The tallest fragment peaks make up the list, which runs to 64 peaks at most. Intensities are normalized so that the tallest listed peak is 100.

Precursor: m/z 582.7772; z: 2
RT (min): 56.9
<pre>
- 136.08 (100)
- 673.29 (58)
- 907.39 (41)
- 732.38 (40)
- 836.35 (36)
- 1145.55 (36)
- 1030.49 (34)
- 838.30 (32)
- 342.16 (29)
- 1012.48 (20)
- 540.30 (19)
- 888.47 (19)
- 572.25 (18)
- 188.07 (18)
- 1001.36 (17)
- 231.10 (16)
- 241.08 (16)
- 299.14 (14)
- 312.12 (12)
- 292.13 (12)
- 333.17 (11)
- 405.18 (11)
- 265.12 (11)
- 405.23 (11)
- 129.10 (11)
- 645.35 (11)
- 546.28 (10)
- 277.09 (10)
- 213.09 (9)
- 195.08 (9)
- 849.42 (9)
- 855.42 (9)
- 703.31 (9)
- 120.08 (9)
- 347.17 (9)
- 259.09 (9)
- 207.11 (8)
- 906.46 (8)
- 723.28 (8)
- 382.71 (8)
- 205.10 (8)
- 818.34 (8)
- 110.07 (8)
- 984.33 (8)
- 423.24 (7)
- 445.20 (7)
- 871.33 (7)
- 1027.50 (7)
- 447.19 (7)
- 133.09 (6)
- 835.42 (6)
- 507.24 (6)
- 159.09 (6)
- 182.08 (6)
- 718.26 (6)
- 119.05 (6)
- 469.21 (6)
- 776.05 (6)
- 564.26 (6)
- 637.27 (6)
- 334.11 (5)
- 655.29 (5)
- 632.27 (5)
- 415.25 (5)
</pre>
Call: M(+15.99)EGVSVGQRW [high, 90%]
PTMs: oxidation on M1
Molecular formula: C49H77N15O16S
Mass error: +0.4 ppm
Backbone bonds with an ion: 6 of 9
Protein: Tetratricopeptide repeat protein 38 (TTC38, Q5R3I4)
Observed mass: 1163.540 Da
Assignments: Imm-W 159.09 | y1 205.10 | b2-CH4SO 213.09 | b2 277.09 | b3 334.11 | y4 546.28 | y5 645.35 | y6 732.38 | y8 888.47
Looks chimeric with: EEAYTTEHW (2+, m/z 583.24): b2 259.09 | y2 342.16 | y4 572.25 | y5 673.29 | y6 836.35 | y7 907.39

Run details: Sample species: Homo sapiens. Conditions of this sample: material: primary tumor tissue (sigmoid colon); clinical group: colon adenocarcinoma; extract: HLA class I peptides (W6/32 immunoprecipitation). Digestion: none; peptides measured without protease treatment. Instrument for these spectra: Orbitrap Ascend.